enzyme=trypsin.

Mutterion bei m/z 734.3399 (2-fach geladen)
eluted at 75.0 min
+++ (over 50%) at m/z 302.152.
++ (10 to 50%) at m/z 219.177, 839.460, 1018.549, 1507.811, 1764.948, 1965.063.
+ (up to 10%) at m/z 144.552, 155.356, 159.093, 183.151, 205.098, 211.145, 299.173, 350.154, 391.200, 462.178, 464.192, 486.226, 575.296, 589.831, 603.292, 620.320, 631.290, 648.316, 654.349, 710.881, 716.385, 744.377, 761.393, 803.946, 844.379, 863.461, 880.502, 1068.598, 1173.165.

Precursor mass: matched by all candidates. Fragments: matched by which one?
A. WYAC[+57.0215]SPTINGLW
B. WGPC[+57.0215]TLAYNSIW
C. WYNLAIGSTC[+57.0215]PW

The answer is C.

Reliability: secure
Peak identities:
- 205.10: y_1
- 302.15: y_2
- 462.18: y_3
- 350.15: b_2
- 464.19: b_3
- 648.32: b_5
- 761.39: b_6
- 631.29: b_5-NH3
- 744.38: b_6-NH3
- 620.32: a_5
- 299.17: NLA internal
- 391.20: YNL internal
- 159.09: imm(W)